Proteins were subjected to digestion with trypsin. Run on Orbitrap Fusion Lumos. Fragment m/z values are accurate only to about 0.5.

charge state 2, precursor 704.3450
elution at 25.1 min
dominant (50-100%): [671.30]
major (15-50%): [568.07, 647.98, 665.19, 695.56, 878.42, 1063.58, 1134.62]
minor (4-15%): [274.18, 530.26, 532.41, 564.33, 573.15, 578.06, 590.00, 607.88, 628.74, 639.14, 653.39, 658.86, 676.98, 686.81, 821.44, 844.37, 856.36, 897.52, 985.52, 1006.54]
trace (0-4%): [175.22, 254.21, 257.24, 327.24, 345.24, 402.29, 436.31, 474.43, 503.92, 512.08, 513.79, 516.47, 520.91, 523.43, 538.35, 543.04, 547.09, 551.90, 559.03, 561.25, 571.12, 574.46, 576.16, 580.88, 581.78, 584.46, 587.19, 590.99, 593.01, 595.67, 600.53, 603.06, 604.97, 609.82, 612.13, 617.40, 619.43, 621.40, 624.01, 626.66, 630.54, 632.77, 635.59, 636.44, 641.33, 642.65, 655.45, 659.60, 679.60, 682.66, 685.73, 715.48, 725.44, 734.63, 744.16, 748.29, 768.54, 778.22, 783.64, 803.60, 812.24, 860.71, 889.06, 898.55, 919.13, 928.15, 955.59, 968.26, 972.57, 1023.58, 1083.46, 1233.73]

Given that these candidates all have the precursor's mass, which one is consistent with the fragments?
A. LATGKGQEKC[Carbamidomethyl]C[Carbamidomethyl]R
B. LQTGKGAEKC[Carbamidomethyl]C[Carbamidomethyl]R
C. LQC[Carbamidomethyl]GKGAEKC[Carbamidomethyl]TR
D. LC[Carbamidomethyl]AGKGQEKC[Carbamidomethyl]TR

LC[Carbamidomethyl]AGKGQEKC[Carbamidomethyl]TR, option D.

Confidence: 99%
Peak identities: 175.22 (y1); 274.18 (b2); 327.24 (b3-H2O); 345.24 (b3); 402.29 (b4); 436.31 (y3); 530.26 (b5); 564.33 (y4); 568.07 (y10^2); 647.98 (y11^2); 695.56 (p-H2O^2); 715.48 (b7); 821.44 (y6); 844.37 (b8); 878.42 (y7); 972.57 (b9); 1006.54 (y8); 1063.58 (y9); 1134.62 (y10); 1233.73 (b11)